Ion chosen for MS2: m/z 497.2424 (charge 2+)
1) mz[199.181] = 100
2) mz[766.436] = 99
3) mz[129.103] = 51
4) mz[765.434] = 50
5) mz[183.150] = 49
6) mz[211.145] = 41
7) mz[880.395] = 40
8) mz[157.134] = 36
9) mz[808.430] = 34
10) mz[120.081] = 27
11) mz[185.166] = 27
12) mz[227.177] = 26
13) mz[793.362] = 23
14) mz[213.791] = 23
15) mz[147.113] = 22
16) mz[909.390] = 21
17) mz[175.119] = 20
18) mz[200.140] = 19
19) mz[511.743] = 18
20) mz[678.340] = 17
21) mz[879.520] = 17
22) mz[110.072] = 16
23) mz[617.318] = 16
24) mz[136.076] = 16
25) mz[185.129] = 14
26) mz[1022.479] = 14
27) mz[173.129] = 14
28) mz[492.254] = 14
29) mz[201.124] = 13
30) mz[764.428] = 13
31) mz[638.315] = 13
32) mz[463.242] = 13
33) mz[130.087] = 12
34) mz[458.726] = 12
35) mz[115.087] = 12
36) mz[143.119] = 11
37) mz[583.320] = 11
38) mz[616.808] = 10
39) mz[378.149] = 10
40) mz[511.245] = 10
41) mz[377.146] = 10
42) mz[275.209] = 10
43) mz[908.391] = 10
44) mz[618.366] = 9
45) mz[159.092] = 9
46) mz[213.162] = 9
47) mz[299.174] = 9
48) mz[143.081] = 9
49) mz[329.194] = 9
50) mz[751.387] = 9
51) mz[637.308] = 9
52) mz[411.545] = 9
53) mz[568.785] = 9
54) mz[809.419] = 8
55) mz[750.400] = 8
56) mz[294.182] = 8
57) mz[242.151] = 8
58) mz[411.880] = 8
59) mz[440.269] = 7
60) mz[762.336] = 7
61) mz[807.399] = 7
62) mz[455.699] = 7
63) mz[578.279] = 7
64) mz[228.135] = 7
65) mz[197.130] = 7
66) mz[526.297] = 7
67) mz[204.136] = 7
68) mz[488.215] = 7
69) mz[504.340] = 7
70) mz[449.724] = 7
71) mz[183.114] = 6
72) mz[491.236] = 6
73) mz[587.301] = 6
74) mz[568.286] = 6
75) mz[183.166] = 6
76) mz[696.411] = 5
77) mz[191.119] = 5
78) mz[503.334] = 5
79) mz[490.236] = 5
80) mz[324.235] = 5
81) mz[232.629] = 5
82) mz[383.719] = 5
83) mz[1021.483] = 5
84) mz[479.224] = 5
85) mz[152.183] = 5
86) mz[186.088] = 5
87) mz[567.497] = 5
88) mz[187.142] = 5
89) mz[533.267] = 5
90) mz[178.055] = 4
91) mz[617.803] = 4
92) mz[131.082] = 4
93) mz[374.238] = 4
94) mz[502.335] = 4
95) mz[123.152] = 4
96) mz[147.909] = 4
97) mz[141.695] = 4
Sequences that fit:
  ISDWYGPR (0.90)
Formula: C46H64N12O13
Calculated monoisotopic mass: 992.4716 Da
Precursor error: -1.3 ppm
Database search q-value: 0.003
Residues whose order the peaks leave open: G6-P7
What each peak is:
175.119	y1
329.194	y3
492.254	y4
678.340	y5
793.362	y6
880.395	y7
201.124	b2
183.114	b2-18
173.129	a2
136.076	immonium Y
159.092	immonium W

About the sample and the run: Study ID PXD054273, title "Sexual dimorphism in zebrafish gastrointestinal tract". Sample origin: Danio rerio. The sample was digested using trypsin. Peptides were fragmented with HCD and the spectra were recorded on Q Exactive HF.